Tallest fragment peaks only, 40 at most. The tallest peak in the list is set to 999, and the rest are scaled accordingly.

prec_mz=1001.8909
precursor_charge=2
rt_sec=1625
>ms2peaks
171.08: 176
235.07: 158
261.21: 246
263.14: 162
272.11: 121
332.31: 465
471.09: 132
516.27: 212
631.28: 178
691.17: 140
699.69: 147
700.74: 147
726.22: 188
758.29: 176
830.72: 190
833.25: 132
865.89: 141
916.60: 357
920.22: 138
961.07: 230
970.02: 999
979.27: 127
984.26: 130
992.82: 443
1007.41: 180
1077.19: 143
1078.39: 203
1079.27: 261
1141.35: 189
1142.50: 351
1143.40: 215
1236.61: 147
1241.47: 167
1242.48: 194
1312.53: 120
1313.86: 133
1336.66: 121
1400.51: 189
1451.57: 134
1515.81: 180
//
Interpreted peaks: a2 at 235.07, y2 at 261.21, b2 at 263.14, y3 at 332.31, y5 at 516.27, y6 at 631.28, b8-NH3 at 979.27, parent-H2O²⁺ at 992.82, y9 at 1007.41, y11 at 1236.61
Peptide: DFDQNM[Oxidation]NDSC[Carbamidomethyl]EDALANK
Probability correct: 99%
Next best: nothing close
Mods: oxidation on M6 and carbamidomethylation on C10; Formula: C78H119N23O35S2; Precursor mass error: -0.4 ppm; Bond coverage: 7 of 16; Measured neutral mass: 2001.767 Da

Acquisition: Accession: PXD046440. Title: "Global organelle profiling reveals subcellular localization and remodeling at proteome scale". The study's record names Homo sapiens and Human coronavirus OC43. The study maps the subcellular location of human proteins by immuno-capture of organelles and subcellular structures from HEK293 cells carrying CRISPR-introduced endogenous tags, followed by mass spectrometry. It also profiles how protein localization changes after infection with coronavirus OC43. A centrifugation-based nuclear/organelle/cytosol fractionation complements the immunoprecipitations. The protein sample was treated with trypsin for digestion. For these measurements the instrument was Orbitrap Fusion Lumos and fragmentation was done by HCD. Fragment tolerance: 0.5 m/z.